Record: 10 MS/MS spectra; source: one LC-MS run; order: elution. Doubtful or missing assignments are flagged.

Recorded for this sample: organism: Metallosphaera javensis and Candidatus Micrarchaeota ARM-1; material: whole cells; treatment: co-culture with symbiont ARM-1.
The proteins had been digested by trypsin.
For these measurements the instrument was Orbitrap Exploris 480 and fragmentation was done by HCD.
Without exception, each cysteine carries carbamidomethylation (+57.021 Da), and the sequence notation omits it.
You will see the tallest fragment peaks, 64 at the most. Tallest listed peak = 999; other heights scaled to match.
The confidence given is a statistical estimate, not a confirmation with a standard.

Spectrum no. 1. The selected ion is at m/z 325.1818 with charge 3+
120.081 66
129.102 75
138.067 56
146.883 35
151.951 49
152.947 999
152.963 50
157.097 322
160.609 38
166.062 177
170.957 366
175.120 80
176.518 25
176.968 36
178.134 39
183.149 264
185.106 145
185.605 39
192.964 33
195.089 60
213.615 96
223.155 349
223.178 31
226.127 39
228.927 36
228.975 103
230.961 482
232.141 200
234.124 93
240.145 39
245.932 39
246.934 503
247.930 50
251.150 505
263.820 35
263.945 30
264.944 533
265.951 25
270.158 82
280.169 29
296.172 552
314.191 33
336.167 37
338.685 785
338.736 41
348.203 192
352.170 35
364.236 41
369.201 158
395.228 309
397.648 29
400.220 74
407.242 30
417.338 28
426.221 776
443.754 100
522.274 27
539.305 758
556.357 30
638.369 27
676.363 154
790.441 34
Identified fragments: {"175.120": "y1", "232.141": "y2", "369.201": "y3", "185.106": "y3++", "426.221": "y4", "213.615": "y4++", "539.305": "y5", "270.158": "y5++", "676.363": "y6", "338.685": "y6++", "226.127": "y6+++", "395.228": "y7++", "263.820": "y7+++", "443.754": "y8++", "296.172": "y8+++", "400.220": "b8++", "352.170": "y3-NH3", "522.274": "y5-NH3", "280.169": "b3-H2O", "157.097": "a2", "348.203": "int. PLH", "364.236": "int. LHI", "185.605": "y3++ iso1"}
Match: SPLHIGHGR
Certainty: firm, 99%
Molecular formula: C42H68N16O11 | Termini: one end was not made by the enzyme

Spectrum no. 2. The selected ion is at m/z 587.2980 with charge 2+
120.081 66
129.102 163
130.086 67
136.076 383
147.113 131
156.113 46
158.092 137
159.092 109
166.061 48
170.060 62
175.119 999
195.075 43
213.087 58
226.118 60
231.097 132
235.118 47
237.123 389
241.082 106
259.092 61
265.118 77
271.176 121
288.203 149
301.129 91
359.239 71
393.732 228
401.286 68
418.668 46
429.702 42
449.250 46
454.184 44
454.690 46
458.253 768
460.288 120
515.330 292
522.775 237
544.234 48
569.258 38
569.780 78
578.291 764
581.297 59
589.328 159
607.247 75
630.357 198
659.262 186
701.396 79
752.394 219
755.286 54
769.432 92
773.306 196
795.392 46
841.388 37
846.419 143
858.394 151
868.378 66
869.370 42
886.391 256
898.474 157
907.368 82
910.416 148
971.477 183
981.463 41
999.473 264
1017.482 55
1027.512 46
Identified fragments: {"175.119": "y1", "288.203": "y2", "401.286": "y3", "515.330": "y4", "630.357": "y5", "393.732": "y6++", "458.253": "y7++", "522.775": "y8++", "259.092": "b2", "544.234": "b4", "659.262": "b5", "773.306": "b6", "886.391": "b7", "999.473": "b8", "158.092": "y1-NH3", "271.176": "y2-NH3", "769.432": "y6-NH3", "898.474": "y7-NH3", "449.250": "y7-H2O++", "1027.512": "y8-NH3", "241.082": "b2-H2O", "868.378": "b7-H2O", "869.370": "b7-NH3", "981.463": "b8-H2O", "231.097": "a2", "858.394": "a7", "971.477": "a8", "578.291": "precursor-H2O++"}
Match: EEERDNILR
Certainty: firm, 99%
Molecular formula: C47H80N16O19 | Termini: one end was not made by the enzyme

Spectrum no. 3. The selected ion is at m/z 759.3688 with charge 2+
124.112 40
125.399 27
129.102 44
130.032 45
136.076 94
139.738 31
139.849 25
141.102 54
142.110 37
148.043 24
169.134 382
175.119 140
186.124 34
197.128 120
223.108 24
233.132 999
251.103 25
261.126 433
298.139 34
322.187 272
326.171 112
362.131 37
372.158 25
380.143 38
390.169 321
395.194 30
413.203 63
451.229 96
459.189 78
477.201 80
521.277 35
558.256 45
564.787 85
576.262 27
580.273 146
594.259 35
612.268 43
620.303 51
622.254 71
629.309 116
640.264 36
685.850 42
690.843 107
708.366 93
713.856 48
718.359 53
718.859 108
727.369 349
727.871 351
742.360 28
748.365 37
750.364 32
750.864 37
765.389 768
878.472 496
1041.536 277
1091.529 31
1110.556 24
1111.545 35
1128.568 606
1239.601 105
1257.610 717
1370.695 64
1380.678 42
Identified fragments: none
Match: unknown

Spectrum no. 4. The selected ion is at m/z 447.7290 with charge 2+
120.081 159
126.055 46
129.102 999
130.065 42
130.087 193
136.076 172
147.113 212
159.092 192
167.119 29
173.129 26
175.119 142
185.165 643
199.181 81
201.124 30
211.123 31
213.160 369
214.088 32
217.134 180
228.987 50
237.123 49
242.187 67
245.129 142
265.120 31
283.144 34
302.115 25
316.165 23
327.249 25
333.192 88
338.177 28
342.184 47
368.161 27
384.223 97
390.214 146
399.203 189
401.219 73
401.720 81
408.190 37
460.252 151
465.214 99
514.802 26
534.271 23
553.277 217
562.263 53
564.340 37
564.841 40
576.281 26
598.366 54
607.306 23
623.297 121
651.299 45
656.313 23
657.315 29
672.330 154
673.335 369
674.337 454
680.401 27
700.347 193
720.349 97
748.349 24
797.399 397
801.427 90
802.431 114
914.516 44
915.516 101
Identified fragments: {"147.113": "y1", "333.192": "y2", "390.214": "y3", "553.277": "y4", "700.347": "y5", "797.399": "y6", "399.203": "y6++", "342.184": "b3", "562.263": "b5", "748.349": "b6", "129.102": "y1-H2O", "130.087": "y1-NH3", "316.165": "y2-NH3", "167.119": "a2", "534.271": "a5", "720.349": "a6", "368.161": "int. FYG", "408.190": "int. PFY", "465.214": "int. PFYG", "120.081": "imm. F", "136.076": "imm. Y", "159.092": "imm. W"}
Match: PPFYGWK
Certainty: firm, 99%
Molecular formula: C47H59N9O9 | Termini: one end was not made by the enzyme

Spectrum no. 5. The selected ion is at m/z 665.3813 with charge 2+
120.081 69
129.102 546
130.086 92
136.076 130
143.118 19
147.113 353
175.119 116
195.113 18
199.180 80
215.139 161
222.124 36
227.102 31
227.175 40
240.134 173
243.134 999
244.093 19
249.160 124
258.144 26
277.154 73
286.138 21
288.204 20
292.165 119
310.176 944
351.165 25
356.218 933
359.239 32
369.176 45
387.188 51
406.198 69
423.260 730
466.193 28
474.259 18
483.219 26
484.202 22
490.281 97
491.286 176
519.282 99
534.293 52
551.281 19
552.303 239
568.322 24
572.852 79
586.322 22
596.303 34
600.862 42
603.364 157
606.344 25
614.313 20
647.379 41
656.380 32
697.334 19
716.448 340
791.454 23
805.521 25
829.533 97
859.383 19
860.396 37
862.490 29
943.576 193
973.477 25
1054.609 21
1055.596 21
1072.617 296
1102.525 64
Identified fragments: none
Match: unidentified

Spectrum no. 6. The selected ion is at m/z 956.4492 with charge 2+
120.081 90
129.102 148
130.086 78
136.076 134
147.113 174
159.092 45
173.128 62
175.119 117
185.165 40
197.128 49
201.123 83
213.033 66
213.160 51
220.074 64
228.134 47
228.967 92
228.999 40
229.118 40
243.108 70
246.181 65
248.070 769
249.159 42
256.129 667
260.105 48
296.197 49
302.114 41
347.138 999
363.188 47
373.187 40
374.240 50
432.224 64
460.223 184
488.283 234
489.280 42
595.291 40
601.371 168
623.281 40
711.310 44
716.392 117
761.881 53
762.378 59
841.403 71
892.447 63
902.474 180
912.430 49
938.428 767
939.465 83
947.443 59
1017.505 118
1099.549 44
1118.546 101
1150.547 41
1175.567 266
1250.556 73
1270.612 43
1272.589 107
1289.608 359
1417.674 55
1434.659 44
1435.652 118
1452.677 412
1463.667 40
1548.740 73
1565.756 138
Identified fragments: none
Match: unidentified

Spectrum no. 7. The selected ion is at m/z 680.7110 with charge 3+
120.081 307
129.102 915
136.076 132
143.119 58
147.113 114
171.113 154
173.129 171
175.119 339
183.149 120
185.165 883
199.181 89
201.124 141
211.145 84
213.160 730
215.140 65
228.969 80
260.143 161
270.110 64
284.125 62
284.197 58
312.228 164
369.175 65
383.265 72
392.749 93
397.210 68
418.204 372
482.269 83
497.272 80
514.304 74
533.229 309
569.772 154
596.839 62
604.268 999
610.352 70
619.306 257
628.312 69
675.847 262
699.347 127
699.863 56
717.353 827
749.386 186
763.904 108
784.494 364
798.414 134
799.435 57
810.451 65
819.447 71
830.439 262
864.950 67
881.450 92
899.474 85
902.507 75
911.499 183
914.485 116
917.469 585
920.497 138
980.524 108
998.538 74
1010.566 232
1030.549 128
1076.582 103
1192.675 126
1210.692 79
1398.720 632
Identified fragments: none
Match: no peptide assigned

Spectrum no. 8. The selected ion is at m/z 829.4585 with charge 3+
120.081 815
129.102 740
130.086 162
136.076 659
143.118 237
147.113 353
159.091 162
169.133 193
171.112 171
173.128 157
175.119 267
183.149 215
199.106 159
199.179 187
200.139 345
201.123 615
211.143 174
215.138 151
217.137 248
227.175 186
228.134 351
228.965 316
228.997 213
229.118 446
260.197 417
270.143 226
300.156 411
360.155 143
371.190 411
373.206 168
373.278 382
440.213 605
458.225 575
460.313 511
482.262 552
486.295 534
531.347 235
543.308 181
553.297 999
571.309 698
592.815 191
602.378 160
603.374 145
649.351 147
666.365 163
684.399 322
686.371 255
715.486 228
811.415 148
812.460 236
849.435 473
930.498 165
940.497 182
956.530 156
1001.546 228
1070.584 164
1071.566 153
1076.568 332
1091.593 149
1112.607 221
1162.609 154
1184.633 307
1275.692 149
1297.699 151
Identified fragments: {"147.113": "y1", "260.197": "y2", "486.295": "y4", "686.371": "y6", "849.435": "y7", "1076.568": "y9", "360.155": "b3", "956.530": "b8", "1070.584": "b9", "1184.633": "b10", "592.815": "b10++", "1297.699": "b11", "649.351": "b11++", "129.102": "y1-H2O", "130.086": "y1-NH3", "1112.607": "y19-H2O++", "217.137": "a2", "136.076": "imm. Y"}
Match: LMDIIK(+14.02)EVNNLINIYAEPELK
Certainty: tentative, 60%
Close rivals: LMDIIKE(+14.02)VNNLINIYAEPELK - speculative, 20%
Positional isomers that this scan does not fully resolve.

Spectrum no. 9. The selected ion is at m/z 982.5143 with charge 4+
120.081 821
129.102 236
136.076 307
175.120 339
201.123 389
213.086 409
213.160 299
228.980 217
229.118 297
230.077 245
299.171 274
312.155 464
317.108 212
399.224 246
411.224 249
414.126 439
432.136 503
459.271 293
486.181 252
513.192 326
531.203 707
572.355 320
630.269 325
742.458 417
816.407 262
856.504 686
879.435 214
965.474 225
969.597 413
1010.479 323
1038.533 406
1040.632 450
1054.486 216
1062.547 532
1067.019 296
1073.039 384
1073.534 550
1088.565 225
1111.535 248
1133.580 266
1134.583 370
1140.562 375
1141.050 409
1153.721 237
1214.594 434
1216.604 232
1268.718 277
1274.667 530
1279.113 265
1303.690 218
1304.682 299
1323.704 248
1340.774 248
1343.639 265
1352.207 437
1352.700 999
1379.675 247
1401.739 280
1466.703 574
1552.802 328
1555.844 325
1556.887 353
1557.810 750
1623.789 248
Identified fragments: {"175.120": "y1", "459.271": "y4", "572.355": "y5", "742.458": "y7", "856.504": "y8", "969.597": "y9", "1040.632": "y10", "1153.721": "y11", "1268.718": "y12", "1555.844": "y15", "1323.704": "y25++", "1352.207": "y26++", "1401.739": "y27++", "1038.533": "y30+++", "230.077": "b3", "299.171": "int. AIN", "312.155": "int. PDV", "399.224": "int. AEVV", "411.224": "int. PDVV", "120.081": "imm. F", "1352.700": "y26++ iso1"}
Match: GGDAEVVLAPDVVGVFSHEALGHLSEADLAINGILGNLR picked at isotope +2
Certainty: good, 90%
Molecular formula: C173H278N48O56

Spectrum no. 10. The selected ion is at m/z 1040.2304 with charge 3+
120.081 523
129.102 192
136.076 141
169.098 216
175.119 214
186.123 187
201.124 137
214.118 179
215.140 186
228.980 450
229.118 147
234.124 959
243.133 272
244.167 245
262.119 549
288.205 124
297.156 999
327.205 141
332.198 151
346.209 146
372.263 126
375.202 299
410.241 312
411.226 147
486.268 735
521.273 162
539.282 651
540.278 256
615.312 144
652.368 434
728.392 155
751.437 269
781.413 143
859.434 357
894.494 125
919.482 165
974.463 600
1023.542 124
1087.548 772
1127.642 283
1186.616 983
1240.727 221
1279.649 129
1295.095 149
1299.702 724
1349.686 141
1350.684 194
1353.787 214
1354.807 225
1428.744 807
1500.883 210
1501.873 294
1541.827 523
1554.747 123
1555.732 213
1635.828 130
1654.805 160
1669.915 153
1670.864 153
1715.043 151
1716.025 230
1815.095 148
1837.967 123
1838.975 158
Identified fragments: {"244.167": "y2", "372.263": "y3", "1127.642": "y10", "1240.727": "y11", "1500.883": "y13", "262.119": "b2", "375.202": "b3", "129.102": "y1-H2O", "234.124": "a2", "120.081": "imm. F", "1501.873": "y13 iso1"}
Match: NFLDENVSDATVVTLFLLTNANELLKPK
Certainty: good, 90%
Molecular formula: C141H228N34O45 | Termini: one end was not made by the enzyme